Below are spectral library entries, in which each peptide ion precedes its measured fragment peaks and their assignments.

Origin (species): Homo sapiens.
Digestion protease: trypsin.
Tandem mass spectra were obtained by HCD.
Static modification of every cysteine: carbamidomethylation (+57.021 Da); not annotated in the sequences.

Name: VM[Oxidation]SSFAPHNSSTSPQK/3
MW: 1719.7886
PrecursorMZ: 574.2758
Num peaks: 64
110.07 14 imm. H
120.08 12 imm. F
129.10 19 y_1-H2O
130.09 8 y_1-NH3
147.11 13 y_1
155.12 9
157.13 19
166.09 100
183.11 10 b_2-CH4SO
185.13 22
226.12 12
230.09 14
235.08 4
235.12 8
247.11 28 b_2
286.99 15
288.99 4
304.13 19 internal-SSF-H2O
311.17 20
322.14 13 internal-SSF
334.18 8
339.17 12
372.23 26 y_3
374.68 5
387.21 18
396.19 5
397.20 8
430.75 7
459.26 4 y_4
493.24 17 y_9^2
533.26 8 y_10-NH3^2
535.25 8
535.91 4
541.59 9
541.77 56 y_10^2
552.94 12 parent-CH4SO^3
568.27 4 parent-H2O^3
577.29 22 y_11^2
643.31 13
650.82 12 y_12^2
667.36 53
675.37 34
694.34 15 y_13^2
728.85 4 y_14-H2O^2
729.34 8 y_14-NH3^2
734.37 17 y_7
737.86 53 y_14^2
741.35 5
746.41 12
747.41 14
754.38 5
774.35 9
779.37 8
793.40 10
811.41 37
811.87 9
848.42 26 y_8
849.41 15
859.50 5
860.50 11
985.48 5 y_9
1082.54 47 y_10
1084.55 8
1153.56 4 y_11
Confidence: high, 99%

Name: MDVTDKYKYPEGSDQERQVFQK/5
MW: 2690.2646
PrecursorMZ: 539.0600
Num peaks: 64
120.08 29 imm. F
129.10 45 y_1-H2O
130.09 7 y_1-NH3
136.08 26 imm. Y
147.11 11 y_1
187.09 8
187.11 64
215.10 19
226.12 7
232.06 26
247.08 11 b_2
284.01 7
299.06 53
301.06 56
313.02 33
374.91 8
417.04 28
452.88 10
454.97 7
496.99 20
498.25 7
505.11 29
507.25 8
516.59 52 y_13^3
525.86 9
526.06 11
526.26 11
529.46 11
529.66 26
529.86 7
530.06 8
531.79 33 y_8^2
532.30 7
587.29 7
587.54 11
589.30 13 y_9^2
612.31 25
632.81 21 y_10^2
636.32 12
636.56 25
640.82 54
641.07 100
661.33 52 y_11^2
668.00 10 y_16^3
714.01 12
722.34 9
724.33 9 b_18^3
725.86 11 y_12^2
726.35 22
749.04 11 y_18^3
749.37 12
758.03 8
765.87 11 y_13-NH3^2
774.38 79 y_13^2
776.72 8
782.72 39 y_19^3
799.40 8
855.91 10 y_14^2
856.41 30
888.41 8
1176.56 8
1469.07 9
1828.81 9
2252.30 8
Confidence: fairly high, 90%